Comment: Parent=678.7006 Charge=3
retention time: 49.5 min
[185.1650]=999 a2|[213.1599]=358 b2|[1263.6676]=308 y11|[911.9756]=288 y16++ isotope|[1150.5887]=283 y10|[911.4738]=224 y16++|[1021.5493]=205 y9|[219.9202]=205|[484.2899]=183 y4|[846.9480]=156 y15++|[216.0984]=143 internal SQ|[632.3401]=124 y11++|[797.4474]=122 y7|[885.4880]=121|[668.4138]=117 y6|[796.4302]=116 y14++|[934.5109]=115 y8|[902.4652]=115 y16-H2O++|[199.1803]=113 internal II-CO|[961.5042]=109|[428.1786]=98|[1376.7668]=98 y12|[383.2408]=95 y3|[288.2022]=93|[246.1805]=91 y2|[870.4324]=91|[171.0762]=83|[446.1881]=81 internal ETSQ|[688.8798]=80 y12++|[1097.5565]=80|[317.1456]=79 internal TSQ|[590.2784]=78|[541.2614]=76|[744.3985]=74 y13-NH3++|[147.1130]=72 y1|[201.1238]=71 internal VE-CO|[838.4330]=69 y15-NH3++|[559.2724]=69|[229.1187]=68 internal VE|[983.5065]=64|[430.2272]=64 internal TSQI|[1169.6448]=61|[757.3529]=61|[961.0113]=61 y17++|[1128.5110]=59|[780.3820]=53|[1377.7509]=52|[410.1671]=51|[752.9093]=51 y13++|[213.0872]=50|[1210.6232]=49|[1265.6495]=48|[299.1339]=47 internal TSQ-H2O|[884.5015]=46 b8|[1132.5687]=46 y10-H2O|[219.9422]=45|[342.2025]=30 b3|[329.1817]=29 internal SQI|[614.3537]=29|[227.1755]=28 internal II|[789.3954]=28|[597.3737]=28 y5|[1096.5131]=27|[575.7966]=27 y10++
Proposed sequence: IVETSQIIESHEAITHVK, 99%
Precursor error: +0.3 ppm | Explained intensity: 75% | Bond coverage: 17 of 17 | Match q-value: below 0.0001 | Protein: Titin (sls, Q9I7U4) | Location: 7574-7591 | Measured neutral mass: 2033.080 Da | Order taken from the database: none

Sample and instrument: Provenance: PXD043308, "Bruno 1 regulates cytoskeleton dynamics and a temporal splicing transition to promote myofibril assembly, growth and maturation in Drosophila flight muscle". The sample is from Drosophila melanogaster. Cleaved with trypsin. Instrument and fragmentation method: Q Exactive HF, HCD.